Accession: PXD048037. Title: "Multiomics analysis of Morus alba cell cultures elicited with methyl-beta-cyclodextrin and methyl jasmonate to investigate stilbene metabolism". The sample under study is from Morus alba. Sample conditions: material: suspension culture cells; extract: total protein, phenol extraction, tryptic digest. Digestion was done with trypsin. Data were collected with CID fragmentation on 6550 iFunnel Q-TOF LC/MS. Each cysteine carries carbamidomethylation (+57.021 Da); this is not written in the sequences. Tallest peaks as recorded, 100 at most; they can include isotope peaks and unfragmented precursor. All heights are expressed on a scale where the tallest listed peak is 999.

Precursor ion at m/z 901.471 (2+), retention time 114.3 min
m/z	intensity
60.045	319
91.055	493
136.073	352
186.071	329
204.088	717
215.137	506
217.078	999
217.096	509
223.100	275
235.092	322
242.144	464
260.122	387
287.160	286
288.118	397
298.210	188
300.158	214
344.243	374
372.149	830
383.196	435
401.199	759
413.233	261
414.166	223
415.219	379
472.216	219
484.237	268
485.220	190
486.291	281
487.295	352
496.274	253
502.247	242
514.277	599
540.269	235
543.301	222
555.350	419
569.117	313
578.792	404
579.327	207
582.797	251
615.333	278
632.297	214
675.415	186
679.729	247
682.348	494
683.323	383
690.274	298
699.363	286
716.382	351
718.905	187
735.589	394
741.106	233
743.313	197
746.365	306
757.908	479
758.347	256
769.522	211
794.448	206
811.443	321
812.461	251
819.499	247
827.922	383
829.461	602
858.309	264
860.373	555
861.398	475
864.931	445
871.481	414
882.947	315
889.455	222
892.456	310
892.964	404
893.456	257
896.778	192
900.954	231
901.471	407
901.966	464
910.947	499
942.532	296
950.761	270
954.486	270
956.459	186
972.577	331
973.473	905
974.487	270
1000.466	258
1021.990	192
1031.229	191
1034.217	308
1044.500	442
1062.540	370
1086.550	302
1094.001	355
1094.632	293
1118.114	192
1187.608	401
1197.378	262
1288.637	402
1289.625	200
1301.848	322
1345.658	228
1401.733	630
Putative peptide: TDALLTTLLNNFIHES
Chance of being right: 99%
Elemental formula: C80H128N20O27
Backbone bonds with an ion: 11 of 15
Annotation: 217.078 is b2, 235.092 is y2, 260.122 is a3, 288.118 is b3, 298.210 is int(ALL), 372.149 is y3, 383.196 is b4-H2O, 401.199 is b4, 413.233 is int(DALL), 486.291 is a5, 496.274 is b5-H2O, 514.277 is b5, 615.333 is b6, 632.297 is y5, 716.382 is b7, 757.908 is y13²⁺, 811.443 is b8-H2O, 829.461 is b8, 860.373 is y7, 892.456 is precursor-H2O²⁺, 892.964 is precursor-NH3²⁺, 942.532 is b9, 956.459 is y8-NH3, 973.473 is y8, 1086.550 is y9, 1187.608 is y10, 1288.637 is y11, 1401.733 is y12